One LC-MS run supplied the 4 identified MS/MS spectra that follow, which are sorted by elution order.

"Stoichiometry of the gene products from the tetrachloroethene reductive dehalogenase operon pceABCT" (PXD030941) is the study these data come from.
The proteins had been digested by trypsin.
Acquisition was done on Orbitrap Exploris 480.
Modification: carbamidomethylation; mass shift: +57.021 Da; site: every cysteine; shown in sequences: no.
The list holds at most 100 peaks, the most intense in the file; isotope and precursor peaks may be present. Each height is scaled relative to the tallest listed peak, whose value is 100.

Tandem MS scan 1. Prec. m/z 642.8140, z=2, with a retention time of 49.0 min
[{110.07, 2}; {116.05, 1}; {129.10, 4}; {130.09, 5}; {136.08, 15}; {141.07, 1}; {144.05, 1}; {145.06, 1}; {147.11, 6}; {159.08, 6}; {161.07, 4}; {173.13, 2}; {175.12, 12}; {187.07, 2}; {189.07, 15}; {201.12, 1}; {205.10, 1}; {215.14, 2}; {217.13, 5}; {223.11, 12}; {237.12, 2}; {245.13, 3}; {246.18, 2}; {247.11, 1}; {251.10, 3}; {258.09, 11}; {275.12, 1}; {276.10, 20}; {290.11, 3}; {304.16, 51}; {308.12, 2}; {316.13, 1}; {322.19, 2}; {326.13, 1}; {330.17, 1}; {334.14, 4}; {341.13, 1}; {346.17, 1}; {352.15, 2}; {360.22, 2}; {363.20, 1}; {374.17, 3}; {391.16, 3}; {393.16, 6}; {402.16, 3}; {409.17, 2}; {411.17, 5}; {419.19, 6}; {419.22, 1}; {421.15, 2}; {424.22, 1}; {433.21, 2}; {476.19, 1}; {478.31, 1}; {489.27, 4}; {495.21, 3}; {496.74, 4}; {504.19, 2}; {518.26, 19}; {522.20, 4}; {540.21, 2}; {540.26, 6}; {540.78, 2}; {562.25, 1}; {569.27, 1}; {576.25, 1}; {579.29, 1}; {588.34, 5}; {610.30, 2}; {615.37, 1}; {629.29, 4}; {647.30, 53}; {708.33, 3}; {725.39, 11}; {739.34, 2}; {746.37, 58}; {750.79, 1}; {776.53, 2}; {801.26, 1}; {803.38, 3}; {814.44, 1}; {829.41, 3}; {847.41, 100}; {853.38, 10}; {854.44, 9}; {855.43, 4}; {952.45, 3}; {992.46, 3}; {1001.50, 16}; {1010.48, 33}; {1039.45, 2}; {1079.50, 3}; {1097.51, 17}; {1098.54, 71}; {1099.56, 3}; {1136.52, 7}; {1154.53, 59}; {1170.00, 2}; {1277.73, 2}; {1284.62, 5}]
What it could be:
1. DAPFEHVENVK (secure)
Precursor mass error: -0.9 ppm | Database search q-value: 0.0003 | Residues whose order the peaks leave open: D1-A2
Peak assignments: 110.07: imm H; 129.10: y(1)-H2O; 130.09: y(1)-NH3; 147.11: y(1); 159.08: a(2); 187.07: b(2); 246.18: y(2); 360.22: y(3); 363.20: y(6)++; 489.27: y(4); 540.78: y(9)-H2O++; 588.34: y(5); 725.39: y(6); 854.44: y(7); 1001.50: y(8); 1039.45: b(9); 1284.62: p

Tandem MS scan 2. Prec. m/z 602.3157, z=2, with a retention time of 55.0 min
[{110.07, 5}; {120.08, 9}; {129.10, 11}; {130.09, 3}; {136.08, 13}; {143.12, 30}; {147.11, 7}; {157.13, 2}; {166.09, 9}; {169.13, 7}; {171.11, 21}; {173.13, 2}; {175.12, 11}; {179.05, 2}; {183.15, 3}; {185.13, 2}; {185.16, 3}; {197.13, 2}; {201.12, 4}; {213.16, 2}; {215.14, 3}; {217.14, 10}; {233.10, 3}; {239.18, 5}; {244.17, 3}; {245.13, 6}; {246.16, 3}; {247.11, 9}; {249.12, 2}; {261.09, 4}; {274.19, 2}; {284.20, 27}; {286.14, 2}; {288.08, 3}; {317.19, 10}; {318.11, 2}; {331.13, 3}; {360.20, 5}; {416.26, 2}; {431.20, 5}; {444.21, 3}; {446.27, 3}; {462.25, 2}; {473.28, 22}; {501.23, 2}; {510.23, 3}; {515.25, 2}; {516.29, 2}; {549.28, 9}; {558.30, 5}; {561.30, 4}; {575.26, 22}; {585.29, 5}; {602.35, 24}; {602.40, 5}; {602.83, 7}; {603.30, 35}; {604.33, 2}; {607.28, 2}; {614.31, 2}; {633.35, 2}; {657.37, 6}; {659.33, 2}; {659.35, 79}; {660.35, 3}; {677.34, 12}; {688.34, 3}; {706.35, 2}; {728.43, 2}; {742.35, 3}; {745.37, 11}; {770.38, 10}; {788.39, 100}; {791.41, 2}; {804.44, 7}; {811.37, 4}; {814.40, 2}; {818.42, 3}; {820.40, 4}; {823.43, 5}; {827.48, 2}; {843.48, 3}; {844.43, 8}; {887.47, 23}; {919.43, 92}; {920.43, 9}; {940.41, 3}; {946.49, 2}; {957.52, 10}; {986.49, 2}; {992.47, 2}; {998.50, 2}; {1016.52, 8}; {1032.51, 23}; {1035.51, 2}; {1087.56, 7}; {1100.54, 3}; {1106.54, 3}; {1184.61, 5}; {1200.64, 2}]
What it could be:
1. VM(+15.99)IVGIPNCGK (probable)
Precursor mass error: +1.4 ppm | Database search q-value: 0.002 | Residues whose order the peaks leave open: V1-M2, P7-G10
Peak assignments: 129.10: y(1)-H2O; 130.09: y(1)-NH3; 147.11: y(1); 247.11: b(2); 360.20: b(3); 516.29: b(5); 575.26: y(5); 688.34: y(6); 745.37: y(7); 823.43: b(8)-NH3; 844.43: y(8); 957.52: y(9)

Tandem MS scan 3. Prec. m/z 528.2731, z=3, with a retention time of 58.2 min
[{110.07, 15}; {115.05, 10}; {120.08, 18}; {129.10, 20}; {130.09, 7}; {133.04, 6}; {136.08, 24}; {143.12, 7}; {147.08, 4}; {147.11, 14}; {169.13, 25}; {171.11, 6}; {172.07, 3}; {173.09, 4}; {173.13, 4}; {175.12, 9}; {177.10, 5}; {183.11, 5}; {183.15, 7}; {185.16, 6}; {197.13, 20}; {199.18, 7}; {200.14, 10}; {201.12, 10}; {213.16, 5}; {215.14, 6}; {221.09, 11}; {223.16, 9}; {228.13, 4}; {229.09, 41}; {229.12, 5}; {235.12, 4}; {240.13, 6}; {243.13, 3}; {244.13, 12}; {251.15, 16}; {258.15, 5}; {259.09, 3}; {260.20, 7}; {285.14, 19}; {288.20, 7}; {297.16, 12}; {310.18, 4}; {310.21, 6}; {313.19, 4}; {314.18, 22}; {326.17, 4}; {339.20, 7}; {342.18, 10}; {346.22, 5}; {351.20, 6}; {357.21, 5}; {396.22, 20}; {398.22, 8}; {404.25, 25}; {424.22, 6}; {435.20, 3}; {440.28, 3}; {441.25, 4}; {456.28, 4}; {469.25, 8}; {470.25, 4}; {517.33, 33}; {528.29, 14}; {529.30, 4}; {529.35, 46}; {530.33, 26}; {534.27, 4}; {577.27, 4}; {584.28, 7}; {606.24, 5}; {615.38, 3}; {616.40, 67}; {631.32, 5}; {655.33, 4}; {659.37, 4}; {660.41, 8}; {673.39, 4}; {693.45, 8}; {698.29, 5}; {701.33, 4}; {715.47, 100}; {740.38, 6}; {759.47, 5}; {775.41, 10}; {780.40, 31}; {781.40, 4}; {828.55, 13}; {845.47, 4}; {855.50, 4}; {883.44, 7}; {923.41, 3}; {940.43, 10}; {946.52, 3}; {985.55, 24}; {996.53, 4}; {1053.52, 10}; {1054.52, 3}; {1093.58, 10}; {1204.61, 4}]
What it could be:
1. YGLPVLCPVDHQGK (probable)
Precursor mass error: +0.1 ppm | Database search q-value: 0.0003 | Residues whose order the peaks leave open: Y1-G2, L3-V5, H11-G13
Peak assignments: 110.07: imm H; 129.10: y(1)-H2O; 130.09: y(1)-NH3; 133.04: imm C(cam); 136.08: imm Y; 147.11: y(1); 221.09: b(2); 314.18: y(3)-H2O; 342.18: y(6)++; 469.25: y(4); 584.28: y(5); 780.40: y(7); 781.40: y(7) isotope; 923.41: y(8)-NH3; 940.43: y(8); 1053.52: y(9); 1054.52: y(9) isotope

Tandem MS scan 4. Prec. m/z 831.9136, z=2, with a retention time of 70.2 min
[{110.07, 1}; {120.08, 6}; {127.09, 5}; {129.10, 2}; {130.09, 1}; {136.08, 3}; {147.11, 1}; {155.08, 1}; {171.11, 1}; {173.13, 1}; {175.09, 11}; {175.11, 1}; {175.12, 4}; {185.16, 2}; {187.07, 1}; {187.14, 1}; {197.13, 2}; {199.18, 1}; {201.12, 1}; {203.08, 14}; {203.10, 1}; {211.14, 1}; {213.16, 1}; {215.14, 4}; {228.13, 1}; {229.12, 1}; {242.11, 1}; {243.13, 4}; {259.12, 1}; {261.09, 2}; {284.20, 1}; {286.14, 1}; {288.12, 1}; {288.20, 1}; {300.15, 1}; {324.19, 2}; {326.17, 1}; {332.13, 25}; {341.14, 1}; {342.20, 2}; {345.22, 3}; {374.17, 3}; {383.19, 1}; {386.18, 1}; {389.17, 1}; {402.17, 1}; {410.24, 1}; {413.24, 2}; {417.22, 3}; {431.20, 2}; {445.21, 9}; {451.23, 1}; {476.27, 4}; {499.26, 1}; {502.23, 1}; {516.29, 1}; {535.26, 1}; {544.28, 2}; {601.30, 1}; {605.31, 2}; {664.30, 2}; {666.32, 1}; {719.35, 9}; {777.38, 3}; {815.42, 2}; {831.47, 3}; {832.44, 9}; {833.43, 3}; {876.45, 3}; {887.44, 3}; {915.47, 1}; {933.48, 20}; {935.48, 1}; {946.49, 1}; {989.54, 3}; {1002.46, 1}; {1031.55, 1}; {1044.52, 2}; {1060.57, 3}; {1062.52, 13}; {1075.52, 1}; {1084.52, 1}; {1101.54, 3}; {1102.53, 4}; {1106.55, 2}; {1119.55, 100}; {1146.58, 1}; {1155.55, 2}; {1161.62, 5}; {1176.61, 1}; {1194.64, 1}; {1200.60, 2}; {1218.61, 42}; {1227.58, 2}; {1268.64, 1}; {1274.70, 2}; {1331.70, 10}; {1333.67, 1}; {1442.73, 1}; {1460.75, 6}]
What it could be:
1. AMELVGETLNEMGLR (secure)
Precursor mass error: +0.6 ppm | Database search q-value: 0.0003 | Residues whose order the peaks leave open: A1-M2, T8-L9
Peak assignments: 171.11: int. GL; 175.09: a(2); 175.12: y(1); 185.16: int. LV-CO; 187.07: int. GE; 187.14: int. TL-CO; 197.13: int. TL-H2O; 203.08: b(2); 213.16: int. LV; 215.14: int. TL; 228.13: int. LN; 243.13: int. EL; 261.09: int. ME; 286.14: int. VGE; 288.12: int. GET; 288.20: y(2); 324.19: int. ELV-H2O; 332.13: b(3); 342.20: int. ELV; 345.22: y(3); 374.17: int. MEL; 417.22: a(4); 431.20: int. EMGL; 445.21: b(4); 476.27: y(4); 516.29: a(5); 544.28: b(5); 601.30: b(6); 605.31: y(5); 719.35: y(6); 915.47: y(8)-H2O; 933.48: y(8); 1044.52: y(9)-H2O; 1062.52: y(9); 1101.54: y(10)-H2O; 1102.53: y(10)-NH3; 1119.55: y(10); 1200.60: y(11)-H2O; 1218.61: y(11); 1331.70: y(12); 1442.73: y(13)-H2O; 1460.75: y(13)